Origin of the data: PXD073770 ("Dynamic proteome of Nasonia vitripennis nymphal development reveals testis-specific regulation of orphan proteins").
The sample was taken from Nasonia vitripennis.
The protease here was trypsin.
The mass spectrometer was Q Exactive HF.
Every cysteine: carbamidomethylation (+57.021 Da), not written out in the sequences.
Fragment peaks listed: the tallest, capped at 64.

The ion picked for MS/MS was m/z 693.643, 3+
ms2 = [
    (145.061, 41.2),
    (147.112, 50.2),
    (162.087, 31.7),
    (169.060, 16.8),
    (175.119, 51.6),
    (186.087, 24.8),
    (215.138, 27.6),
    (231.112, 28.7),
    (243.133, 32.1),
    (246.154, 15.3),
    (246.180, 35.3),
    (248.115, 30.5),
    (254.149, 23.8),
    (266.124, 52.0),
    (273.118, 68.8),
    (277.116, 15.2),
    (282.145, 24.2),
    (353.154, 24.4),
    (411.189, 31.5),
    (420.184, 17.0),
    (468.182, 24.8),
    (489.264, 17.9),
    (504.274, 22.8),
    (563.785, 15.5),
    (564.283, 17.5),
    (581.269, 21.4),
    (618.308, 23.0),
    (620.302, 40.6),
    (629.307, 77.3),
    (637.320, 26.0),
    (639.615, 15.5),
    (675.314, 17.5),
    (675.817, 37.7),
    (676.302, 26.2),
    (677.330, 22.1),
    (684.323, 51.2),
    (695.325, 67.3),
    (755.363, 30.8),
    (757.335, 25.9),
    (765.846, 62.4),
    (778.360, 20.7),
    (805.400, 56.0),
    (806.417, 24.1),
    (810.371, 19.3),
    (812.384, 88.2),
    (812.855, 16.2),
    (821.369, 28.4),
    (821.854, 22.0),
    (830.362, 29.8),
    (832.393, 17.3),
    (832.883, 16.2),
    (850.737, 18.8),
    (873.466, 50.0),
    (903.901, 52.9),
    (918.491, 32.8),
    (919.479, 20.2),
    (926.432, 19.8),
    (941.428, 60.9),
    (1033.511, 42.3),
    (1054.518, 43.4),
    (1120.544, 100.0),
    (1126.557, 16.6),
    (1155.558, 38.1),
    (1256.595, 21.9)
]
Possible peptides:
#1 SGQFECNTTLEGHENEVK: 99%
Theoretical neutral mass: 2077.9011 Da
Explained intensity: 37%
Bond coverage: 14 of 17
What each peak is: [(145.061, "b2"), (147.112, "y1"), (246.180, "y2"), (273.118, "b3"), (420.184, "b4"), (489.264, "y4"), (618.308, "y5"), (620.302, "y11-NH3 2+"), (755.363, "y6"), (757.335, "y13-NH3 2+"), (765.846, "y13 2+"), (812.384, "y7"), (821.369, "y14-H2O 2+"), (821.854, "y14-NH3 2+"), (830.362, "y14 2+"), (903.901, "y15 2+"), (941.428, "y8"), (1054.518, "y9"), (1155.558, "y10"), (1256.595, "y11")]
Probable co-eluting peptide: GAHSDISVDSIER (2+, m/z 693.34): y1 175.119, b3 266.124, b4 353.154, b5 468.182, y4 504.274, b6 581.269, y7 805.400, y8 918.491, y9 1033.511, y10 1120.544